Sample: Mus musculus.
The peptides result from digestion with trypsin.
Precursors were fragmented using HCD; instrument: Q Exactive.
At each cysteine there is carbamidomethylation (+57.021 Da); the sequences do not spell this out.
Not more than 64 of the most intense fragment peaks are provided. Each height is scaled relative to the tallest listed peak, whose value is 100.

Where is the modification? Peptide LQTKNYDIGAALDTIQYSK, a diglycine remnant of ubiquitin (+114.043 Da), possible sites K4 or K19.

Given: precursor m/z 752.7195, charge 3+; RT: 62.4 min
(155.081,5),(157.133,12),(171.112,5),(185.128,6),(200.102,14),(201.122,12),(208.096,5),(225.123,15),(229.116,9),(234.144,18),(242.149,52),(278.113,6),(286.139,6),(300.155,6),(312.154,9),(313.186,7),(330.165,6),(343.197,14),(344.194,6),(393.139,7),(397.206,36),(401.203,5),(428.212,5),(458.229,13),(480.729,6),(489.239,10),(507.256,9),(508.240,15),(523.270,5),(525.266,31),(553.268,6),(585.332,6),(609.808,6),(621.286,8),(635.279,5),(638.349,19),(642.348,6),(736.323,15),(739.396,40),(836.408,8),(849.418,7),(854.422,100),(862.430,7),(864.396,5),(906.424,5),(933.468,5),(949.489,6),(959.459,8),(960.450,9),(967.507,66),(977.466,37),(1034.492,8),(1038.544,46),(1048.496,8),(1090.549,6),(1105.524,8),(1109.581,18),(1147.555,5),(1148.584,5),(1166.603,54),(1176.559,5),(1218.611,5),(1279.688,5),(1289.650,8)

It is K4, and not K19, that fits y7 at 854.422, y8 at 967.507 and y11 at 1166.603. K4 carries the modification: LQTK(gg)NYDIGAALDTIQYSK.

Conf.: very high
Marked peaks: internal AL-CO at 157.13, internal IG at 171.11, internal AL at 185.13, internal GAA at 200.10, internal DI-CO at 201.12, b2-NH3 at 225.12, internal DI at 229.12, y2 at 234.14, b2 at 242.15, internal NY at 278.11, internal DIG at 286.14, internal ALD at 300.16, internal LDT-H2O at 312.15, internal IGAA at 313.19, internal LDT at 330.17, b3 at 343.20, internal TK(gg) at 344.19, internal NYD at 393.14, y3 at 397.21, internal ALDT at 401.20, b7 2+ at 489.24, y4-H2O at 507.26, y4-NH3 at 508.24, y4 at 525.27, b4 at 585.33, b10 2+ at 609.81, internal K(gg)NYD at 635.28, y5 at 638.35, y6 at 739.40, y15 2+ at 836.41, y7 at 854.42, y8-H2O at 949.49, b7-H2O at 959.46, y8 at 967.51, b7 at 977.47, y9 at 1038.54, b8 at 1090.55, y10 at 1109.58, y11-H2O at 1148.58, y11 at 1166.60, b10 at 1218.61, y12 at 1279.69, b11 at 1289.65